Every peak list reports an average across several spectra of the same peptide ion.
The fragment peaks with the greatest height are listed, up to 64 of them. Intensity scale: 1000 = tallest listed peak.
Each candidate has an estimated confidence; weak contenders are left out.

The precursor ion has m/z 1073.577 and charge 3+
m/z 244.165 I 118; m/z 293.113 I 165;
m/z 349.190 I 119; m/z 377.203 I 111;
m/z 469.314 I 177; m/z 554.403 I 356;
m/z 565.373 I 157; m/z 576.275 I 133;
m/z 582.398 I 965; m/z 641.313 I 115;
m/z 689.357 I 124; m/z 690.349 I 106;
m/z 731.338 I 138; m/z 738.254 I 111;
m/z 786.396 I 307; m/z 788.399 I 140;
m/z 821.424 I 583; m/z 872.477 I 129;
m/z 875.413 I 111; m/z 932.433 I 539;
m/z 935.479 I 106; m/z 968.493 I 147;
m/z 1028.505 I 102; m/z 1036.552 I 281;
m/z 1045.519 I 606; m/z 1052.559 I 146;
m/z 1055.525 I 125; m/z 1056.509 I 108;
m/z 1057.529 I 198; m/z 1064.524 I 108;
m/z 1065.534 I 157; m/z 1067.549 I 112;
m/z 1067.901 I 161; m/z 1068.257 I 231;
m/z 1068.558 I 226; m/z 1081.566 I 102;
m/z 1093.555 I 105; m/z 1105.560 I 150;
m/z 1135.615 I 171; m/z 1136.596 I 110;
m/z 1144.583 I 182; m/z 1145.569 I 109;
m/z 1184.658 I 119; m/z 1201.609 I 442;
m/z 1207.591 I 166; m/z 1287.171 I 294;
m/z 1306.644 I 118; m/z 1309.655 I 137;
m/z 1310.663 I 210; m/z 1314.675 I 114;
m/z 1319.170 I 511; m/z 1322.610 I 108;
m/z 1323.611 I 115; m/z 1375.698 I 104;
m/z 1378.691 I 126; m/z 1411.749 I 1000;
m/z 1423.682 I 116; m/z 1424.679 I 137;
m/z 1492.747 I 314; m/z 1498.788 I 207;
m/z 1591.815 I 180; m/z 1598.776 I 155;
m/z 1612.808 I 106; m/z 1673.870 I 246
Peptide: KLNLIPSM(+15.99)ASIQTTLVNNEVSKPLFDMAK
How sure: highly likely
Modified residues: oxidation on M8 | Molecular formula: C142H240N36O44S2 | Calculated mass: 3217.7091 Da | Matched intensity: 36% | Bonds covered: 10 of 28 | Taxon: Escherichia coli
Fragment assignments: 349.190 = y3, 821.424 = y7, 1036.552 = y9, 1135.615 = y10, 1378.691 = y12, 1492.747 = y13, 1591.815 = y14, 1319.170 = y24^2, 1375.698 = y25^2, 469.314 = b4, 582.398 = b5, 1184.658 = b11, 1287.171 = y24-CH4SO^2, 1310.663 = y24-NH3^2, 565.373 = b5-NH3, 554.403 = a5, 1067.901 = p-NH3^3

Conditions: Biological source: Escherichia coli. Fragmented by HCD.